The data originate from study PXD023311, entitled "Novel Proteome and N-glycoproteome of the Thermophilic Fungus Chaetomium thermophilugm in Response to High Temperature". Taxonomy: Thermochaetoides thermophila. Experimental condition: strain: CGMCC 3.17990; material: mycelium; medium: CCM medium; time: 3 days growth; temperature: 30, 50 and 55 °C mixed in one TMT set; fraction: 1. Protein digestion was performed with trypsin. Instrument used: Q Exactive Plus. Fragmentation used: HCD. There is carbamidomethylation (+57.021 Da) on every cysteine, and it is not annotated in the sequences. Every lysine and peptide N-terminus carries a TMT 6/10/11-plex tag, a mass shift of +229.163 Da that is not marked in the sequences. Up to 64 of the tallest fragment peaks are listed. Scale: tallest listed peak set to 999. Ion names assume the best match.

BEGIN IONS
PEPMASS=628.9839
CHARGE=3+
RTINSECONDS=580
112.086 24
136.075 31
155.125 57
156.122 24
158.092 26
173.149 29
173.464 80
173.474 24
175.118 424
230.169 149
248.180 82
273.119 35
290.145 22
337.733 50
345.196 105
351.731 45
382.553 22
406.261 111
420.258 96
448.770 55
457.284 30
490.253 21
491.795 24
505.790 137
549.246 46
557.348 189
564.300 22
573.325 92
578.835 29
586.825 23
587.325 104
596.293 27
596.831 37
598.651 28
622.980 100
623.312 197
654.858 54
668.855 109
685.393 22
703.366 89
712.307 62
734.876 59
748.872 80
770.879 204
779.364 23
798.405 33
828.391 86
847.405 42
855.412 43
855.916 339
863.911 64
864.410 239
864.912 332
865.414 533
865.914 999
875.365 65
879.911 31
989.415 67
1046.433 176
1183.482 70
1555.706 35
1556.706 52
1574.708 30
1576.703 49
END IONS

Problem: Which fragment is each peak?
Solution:
175.118: y1 +R
290.145: y2 +D
549.246: y4 +CV
712.307: y5 +Y
875.365: y6 +Y
989.415: y7 +N
1046.433: y8 +G
1183.482: y9 +H
770.879: y10^2 +K
345.196: b1 +D
351.731: b2^2 +K
420.258: b3^2 +H
448.770: b4^2 +G
505.790: b5^2 +N
587.325: b6^2 +Y
668.855: b7^2 +Y
748.872: b8^2 +C
798.405: b9^2 +V
855.916: b10^2 +D
158.092: y1-17
273.119: y2-17
847.405: b10-17^2
622.980: prec-18^3
623.312: prec-17^3
112.086: imm(R-17)
136.075: imm(Y)
230.169: cleaved tag

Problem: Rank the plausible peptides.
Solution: {"DKHGNYYCVDR": "99%"}

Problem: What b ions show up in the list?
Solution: b1, b2, b3, b4, b5, b6, b7, b8, b9 and b10.